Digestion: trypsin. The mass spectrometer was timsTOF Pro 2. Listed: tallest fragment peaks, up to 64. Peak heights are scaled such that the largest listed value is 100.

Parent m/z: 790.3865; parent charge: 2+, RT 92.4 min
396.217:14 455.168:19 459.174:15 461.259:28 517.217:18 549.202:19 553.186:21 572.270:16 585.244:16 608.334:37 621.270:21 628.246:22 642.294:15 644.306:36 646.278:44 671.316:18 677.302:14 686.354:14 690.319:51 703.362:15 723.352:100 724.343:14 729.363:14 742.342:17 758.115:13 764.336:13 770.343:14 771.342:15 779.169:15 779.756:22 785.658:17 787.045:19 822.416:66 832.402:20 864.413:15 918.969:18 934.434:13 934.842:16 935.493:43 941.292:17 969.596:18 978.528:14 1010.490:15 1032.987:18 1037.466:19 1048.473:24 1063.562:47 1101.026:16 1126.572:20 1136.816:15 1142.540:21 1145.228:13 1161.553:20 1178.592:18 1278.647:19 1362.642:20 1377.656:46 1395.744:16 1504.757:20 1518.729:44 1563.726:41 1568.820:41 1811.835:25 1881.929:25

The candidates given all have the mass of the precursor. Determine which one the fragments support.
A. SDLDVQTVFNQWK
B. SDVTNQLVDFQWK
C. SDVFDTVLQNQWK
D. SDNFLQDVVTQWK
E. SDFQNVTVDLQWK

Option B, SDVTNQLVDFQWK.

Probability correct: 99%
Peak identities: y3 at 461.26; b5 at 517.22; b6-NH3 at 628.25; y5 at 723.35; y6 at 822.42; y7 at 935.49; y8 at 1063.56; y10 at 1278.65